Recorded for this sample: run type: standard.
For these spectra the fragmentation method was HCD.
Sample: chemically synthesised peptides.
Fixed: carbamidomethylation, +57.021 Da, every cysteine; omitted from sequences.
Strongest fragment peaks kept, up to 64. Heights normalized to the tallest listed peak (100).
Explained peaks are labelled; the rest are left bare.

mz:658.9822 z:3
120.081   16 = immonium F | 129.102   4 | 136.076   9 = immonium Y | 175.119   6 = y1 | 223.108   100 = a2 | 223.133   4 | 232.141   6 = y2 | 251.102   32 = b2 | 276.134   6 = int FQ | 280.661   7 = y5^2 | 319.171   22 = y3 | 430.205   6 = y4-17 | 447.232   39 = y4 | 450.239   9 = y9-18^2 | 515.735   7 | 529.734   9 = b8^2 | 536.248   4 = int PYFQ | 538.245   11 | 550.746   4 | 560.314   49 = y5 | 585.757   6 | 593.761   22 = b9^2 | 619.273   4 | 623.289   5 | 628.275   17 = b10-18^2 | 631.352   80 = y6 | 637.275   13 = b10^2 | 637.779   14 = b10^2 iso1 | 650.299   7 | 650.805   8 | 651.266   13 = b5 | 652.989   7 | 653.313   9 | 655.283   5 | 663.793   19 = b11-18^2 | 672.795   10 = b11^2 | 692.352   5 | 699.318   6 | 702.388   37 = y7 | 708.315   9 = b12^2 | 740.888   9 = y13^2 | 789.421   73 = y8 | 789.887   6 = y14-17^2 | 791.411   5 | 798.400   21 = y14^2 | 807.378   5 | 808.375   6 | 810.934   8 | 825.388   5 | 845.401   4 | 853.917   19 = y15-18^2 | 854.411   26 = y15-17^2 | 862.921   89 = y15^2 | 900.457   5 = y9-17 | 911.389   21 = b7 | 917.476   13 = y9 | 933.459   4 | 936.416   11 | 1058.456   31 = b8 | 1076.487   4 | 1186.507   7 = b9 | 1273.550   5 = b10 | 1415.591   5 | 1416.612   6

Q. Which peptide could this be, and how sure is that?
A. SYEDRPYFQSAALQSGR, probability 99%

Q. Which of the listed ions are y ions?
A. y1, y2, y3, y4, y5, y6, y7, y8, y9, y13, y14 and y15.

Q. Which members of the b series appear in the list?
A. b2, b5, b7, b8, b9, b10, b11 and b12.

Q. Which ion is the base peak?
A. m/z: 223.108 | Ion: a2 | Description: the first 2 residues (SY), charge 1+, minus CO

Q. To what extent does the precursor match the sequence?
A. The calculated value is m/z 658.9817, and the resulting error is +0.8 ppm.